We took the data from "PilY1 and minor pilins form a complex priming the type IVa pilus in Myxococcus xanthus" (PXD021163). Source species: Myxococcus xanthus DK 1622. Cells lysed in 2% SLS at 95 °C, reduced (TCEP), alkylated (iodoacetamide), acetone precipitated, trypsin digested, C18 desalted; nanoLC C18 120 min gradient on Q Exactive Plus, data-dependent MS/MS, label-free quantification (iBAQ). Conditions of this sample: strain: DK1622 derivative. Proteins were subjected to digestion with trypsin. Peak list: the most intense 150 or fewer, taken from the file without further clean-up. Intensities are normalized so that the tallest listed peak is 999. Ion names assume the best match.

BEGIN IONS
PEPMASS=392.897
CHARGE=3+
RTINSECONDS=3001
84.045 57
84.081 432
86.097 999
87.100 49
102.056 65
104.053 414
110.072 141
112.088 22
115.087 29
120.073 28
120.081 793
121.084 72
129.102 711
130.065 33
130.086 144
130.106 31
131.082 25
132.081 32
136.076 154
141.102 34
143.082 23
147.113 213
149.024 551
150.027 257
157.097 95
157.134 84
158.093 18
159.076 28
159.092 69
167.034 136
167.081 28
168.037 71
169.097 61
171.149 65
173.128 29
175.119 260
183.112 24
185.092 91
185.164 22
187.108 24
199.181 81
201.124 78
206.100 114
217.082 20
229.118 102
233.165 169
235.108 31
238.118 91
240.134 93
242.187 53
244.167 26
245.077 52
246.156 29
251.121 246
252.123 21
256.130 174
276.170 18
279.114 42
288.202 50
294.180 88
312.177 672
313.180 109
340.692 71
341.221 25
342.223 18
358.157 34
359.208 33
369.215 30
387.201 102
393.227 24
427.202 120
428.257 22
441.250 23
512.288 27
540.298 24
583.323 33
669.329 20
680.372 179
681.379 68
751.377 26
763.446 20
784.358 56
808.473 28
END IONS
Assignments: 147.113 -> y(1), 294.180 -> y(2), 441.250 -> y(3), 512.288 -> y(4), 583.323 -> y(5), 680.372 -> y(6), 340.692 -> y(6)++, 808.473 -> y(7), 185.092 -> b(2), 256.130 -> b(3), 369.215 -> b(4), 129.102 -> y(1)-H2O, 130.086 -> y(1)-NH3, 276.170 -> y(2)-H2O, 167.081 -> b(2)-H2O, 238.118 -> b(3)-H2O, 157.097 -> a(2), 341.221 -> a(4), 240.134 -> internal-PAA, 387.201 -> internal-PAAF, 84.081 -> immonium K-NH3, 86.097 -> immonium L/I, 120.081 -> immonium F, 87.100 -> immonium L/I M+1, 121.084 -> immonium F M+1, 130.106 -> y(1)-H2O M+1, 681.379 -> y(6) M+1
Candidate: PSALKPAAFFK [firm, 99%]
PTMs: none
Intensity explained: 48%
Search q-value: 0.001
Neutral mass: 1175.669 Da